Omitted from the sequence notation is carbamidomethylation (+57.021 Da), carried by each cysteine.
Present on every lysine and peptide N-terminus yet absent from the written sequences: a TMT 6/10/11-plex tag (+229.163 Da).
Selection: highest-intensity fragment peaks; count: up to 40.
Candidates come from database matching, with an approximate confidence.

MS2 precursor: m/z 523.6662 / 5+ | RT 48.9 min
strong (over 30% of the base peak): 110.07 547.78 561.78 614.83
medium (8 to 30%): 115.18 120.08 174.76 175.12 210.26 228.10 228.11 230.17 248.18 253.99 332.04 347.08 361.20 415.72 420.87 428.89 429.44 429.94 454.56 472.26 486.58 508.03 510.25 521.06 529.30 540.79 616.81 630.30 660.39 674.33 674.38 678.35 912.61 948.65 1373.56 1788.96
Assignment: ETVRDYEHQFHLRLEQER
ID confidence: 0.90
Other possibilities: nothing close
Modified residues: only the fixed ones
Monoisotopic mass: 2613.3251 Da
Precursor error: -11.6 ppm
Bond coverage: 7 of 17
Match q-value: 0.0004
Precursor neutral mass: 2613.295 Da
Ions assigned: imm. H 110.07, imm. F 120.08, y1 175.12, cleaved tag 230.17, y6(2+) 415.72, y7(2+) 472.26, y8(2+) 540.79, b7(2+) 561.78, b8(2+) 630.30, y5 674.33, y10(2+) 678.35

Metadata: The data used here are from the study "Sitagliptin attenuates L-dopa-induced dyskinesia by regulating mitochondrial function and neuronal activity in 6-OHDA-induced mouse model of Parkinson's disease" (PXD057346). The sample material stems from Mus musculus. Proteolytic enzyme: trypsin. The spectra come from Orbitrap Exploris 240, and fragmentation was by HCD.